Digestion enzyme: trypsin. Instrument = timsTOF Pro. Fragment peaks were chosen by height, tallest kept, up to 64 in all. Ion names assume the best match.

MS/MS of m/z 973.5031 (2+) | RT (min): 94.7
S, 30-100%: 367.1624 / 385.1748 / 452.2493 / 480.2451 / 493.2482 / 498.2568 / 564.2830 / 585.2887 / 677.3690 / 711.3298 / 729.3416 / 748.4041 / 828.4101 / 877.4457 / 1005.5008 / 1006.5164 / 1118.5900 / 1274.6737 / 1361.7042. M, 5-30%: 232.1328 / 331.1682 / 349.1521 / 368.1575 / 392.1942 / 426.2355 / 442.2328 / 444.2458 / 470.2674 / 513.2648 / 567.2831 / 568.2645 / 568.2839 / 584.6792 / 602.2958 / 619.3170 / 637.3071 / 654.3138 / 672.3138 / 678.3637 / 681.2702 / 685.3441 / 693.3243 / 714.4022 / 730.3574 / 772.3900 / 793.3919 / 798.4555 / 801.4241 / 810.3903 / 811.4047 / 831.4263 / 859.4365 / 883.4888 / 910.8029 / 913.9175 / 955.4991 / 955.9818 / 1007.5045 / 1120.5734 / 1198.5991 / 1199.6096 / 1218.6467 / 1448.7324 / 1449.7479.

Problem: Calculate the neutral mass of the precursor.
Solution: The neutral mass is 1944.992 Da, from (m/z − 1.00728) × 2.

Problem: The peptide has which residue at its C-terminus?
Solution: That is lysine (K).

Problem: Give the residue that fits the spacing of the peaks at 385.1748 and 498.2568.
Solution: The gap amounts to 113.0820; the matching residue is leucine or isoleucine (L/I) at residue mass 113.0841.

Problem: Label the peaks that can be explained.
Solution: 392.1942 = y3 +NMK; 493.2482 = y4 +T; 564.2830 = y5 +A; 677.3690 = y6 +L; 748.4041 = y7 +A; 877.4457 = y8 +E; 1005.5008 = y9 +Q; 1118.5900 = y10 +I; 1274.6737 = y12 +GV; 1361.7042 = y13 +S; 1448.7324 = y14 +S; 385.1748 = b4; 498.2568 = b5 +L; 585.2887 = b6 +S; 672.3138 = b7 +S; 729.3416 = b8 +G; 828.4101 = b9 +V; 1198.5991 = b12 +IQE; 859.4365 = y8-H2O; 367.1624 = b4-H2O; 480.2451 = b5-H2O; 567.2831 = b6-H2O; 568.2645 = b6-NH3; 654.3138 = b7-H2O; 711.3298 = b8-H2O; 810.3903 = b9-H2O; 442.2328 = int. IQEA; 1449.7479 = y14 iso1

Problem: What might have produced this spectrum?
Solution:
#1 (-17.03)-QVSSLSSGVIQEALATNMK (confidence 99%)

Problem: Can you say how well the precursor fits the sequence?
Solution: The calculated m/z comes out at 973.4986, for an error of +4.6 ppm.

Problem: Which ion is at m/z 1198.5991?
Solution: What appears at m/z 1198.5991 is b12, namely the first 12 residues (QVSSLSSGVIQE), charge 1+.

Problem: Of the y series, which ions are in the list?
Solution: y3, y4, y5, y6, y7, y8, y9, y10, y12, y13 and y14.